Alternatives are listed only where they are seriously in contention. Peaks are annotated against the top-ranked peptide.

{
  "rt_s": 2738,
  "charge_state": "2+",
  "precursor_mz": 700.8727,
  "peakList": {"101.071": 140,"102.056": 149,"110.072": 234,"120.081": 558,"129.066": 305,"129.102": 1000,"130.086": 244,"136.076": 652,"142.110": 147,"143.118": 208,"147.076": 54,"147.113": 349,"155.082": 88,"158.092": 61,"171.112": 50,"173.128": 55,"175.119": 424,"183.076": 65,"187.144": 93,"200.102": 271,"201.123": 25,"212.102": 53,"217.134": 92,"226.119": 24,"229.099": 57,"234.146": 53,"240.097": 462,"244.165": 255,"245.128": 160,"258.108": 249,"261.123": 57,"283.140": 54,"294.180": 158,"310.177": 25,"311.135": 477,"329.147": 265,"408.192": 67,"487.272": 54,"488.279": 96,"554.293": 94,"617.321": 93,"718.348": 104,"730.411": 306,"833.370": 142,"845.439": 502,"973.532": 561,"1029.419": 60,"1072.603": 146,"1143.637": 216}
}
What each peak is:
- 175.119: y1
- 488.279: y4
- 617.321: y5
- 730.411: y6
- 845.439: y7
- 973.532: y8
- 487.272: y8 2+
- 1072.603: y9
- 1143.637: y10
- 258.108: b2
- 329.147: b3
- 158.092: y1-NH3
- 240.097: b2-H2O
- 311.135: b3-H2O
- 102.056: a1
- 143.118: AV-CO internal
- 171.112: AV internal
- 200.102: QA internal
- 101.071: Imm-Q
Ranking:
* EQAVKDLEEIAR, 0.99
Formula: C59H101N17O22 | Calculated mass: 1399.7307 Da | Intensity explained: 47% | Bond coverage: 8 of 11 | Protein's organism: Arabidopsis thaliana | Observed mass: 1399.731 Da | Residues the ladder does not order: E1-Q2, E9-A11

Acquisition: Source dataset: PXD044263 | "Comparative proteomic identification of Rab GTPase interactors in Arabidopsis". The sample is from Arabidopsis thaliana. The sample: strain: Col-0; material: roots; treatment: naphthyl acetic acid; dose: 5 µM; time: 3 days after treatment (17 days growth); medium: 0.3x Murashige and Skoog, 1% sucrose, liquid; extract: anti-GFP co-immunoprecipitation of crosslinked microsomes. The protease used was trypsin. MS instrument: Q Exactive.